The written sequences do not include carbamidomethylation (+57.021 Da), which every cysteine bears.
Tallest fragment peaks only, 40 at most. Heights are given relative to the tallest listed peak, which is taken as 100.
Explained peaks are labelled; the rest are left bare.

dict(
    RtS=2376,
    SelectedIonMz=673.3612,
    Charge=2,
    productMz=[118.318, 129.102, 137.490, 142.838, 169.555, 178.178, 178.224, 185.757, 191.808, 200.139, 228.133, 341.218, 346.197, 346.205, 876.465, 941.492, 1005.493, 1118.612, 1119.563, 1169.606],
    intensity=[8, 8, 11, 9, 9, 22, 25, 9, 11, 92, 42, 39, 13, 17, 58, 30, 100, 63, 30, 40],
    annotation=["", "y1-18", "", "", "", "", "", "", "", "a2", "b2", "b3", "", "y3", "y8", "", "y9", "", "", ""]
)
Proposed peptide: NLLEGM(ox)NLVQAK
Confidence: high, 90%
Next best: nothing close
Molecular formula: C57H100N16O19S; Calculated mass: 1344.7071 Da; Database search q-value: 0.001; Precursor neutral mass: 1344.708 Da; Order not fixed by the main ion series: N1-L2, G5-V9, Q10-K12

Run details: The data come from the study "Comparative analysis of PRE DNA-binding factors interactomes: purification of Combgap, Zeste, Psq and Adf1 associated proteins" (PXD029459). The material is from Drosophila melanogaster. Affinity purification coupled to mass spectrometry was used to identify proteins associated with four Polycomb Response Element DNA-binding factors (Combgap, Psq, Zeste and Adf1) in Drosophila. Nuclear extracts from S2 cells were immunoprecipitated with polyclonal antibodies against each factor or with non-immune rabbit IgG as a control, each in triplicate. Recorded for this sample: strain: S2 cells; material: nuclear extract; extract: immunoprecipitation eluate. Peptides were produced with trypsin as the protease. The spectra were recorded on Orbitrap Fusion Lumos.